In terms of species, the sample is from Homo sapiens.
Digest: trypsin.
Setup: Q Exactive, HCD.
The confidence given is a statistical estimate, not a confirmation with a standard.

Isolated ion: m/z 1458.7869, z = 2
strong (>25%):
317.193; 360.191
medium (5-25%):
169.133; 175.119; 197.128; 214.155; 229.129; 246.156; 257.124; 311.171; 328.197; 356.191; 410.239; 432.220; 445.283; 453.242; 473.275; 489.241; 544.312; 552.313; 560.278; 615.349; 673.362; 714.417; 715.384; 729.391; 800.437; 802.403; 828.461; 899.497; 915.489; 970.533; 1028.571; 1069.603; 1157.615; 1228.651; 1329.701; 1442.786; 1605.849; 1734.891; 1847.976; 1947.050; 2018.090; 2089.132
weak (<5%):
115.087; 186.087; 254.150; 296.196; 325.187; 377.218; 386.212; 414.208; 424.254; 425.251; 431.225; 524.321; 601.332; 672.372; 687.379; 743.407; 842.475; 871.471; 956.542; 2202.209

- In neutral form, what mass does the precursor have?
  In daltons, 2915.559, from (m/z − 1.00728) × 2.

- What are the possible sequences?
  {"VGAGAPVYLAAVLEYLTAEILELAGN[+0.9840]AAR": "99%"}

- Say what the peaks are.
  {"169.13": "int(PV-CO)", "175.12": "y1", "186.09": "int(GAG)", "197.13": "int(PV)", "229.13": "y2-NH3", "246.16": "y2", "257.12": "int(GAGA)", "317.19": "y3", "325.19": "int(GAPV)", "328.20": "a5", "356.19": "b5", "360.19": "int(PVY)", "414.21": "y4-H2O", "425.25": "a6", "432.22": "y4", "453.24": "b6", "473.28": "int(PVYL)", "489.24": "y5", "524.32": "a7", "544.31": "int(PVYLA)", "552.31": "b7", "560.28": "y6", "615.35": "int(PVYLAA)", "673.36": "y7", "802.40": "y8", "828.46": "b9", "899.50": "b10", "915.49": "y9", "970.53": "b11", "1028.57": "y10", "1069.60": "b12", "1157.62": "y11", "1228.65": "y12", "1329.70": "y13", "1442.79": "y14", "1605.85": "y15", "1734.89": "y16", "1847.98": "y17", "1947.05": "y18", "2018.09": "y19", "2089.13": "y20", "2202.21": "y21"}

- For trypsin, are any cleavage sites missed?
  Zero.

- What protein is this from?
  Histone H2A type 1-B/E (H2AC4, P04908), residues 44 to 72; the same sequence is also encoded elsewhere (other genes: 9).